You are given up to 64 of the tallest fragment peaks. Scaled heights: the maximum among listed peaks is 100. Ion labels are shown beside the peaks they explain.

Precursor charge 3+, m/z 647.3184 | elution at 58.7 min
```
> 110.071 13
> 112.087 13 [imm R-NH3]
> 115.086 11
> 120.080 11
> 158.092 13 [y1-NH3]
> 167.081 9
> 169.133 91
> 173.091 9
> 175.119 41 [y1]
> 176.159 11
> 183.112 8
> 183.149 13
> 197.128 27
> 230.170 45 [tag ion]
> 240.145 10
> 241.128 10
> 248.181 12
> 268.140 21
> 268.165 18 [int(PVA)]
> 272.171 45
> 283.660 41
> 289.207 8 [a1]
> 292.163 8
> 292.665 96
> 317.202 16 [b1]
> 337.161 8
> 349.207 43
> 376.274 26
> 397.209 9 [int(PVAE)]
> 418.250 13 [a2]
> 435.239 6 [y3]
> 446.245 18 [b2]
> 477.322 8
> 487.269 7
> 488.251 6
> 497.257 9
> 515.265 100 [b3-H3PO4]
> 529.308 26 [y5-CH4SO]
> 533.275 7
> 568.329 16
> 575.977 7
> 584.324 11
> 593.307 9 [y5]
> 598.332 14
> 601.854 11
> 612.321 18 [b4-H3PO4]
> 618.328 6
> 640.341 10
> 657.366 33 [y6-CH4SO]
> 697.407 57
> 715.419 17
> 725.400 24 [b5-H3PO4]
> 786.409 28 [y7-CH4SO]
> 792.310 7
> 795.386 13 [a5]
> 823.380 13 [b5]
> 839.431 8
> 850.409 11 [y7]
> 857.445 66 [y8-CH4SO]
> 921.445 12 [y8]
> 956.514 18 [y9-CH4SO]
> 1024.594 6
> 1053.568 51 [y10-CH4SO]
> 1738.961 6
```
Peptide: [TMT6plex]-SES[Phospho]PIPVAEQGTLM[Oxidation]R (99%)
Modified residues: a TMT 6/10/11-plex tag on the N-terminus, phosphorylation on S3 and oxidation on M14; Molecular formula: C76[13C]4H136N20[15N]O30PS; Intensity explained: 46%; Backbone bonds with an ion: 8 of 14; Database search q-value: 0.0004; Protein match: Zinc finger BED domain-containing protein 6 (ZBED6, P86452); Organism: Homo sapiens; Observed mass: 1938.933 Da; Residues the ladder does not order: S3-I5, P6-V7, E9-Q10, G11-T12, L13-M14

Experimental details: The sample was sourced from Homo sapiens. Conditions of this sample: material: biliary tract cancer cells; strain: KKU-100; time: 30 min; extract: Fe(III)-IMAC phosphopeptide enrichment. Proteins were cut into peptides with trypsin. Data acquired on Q Exactive.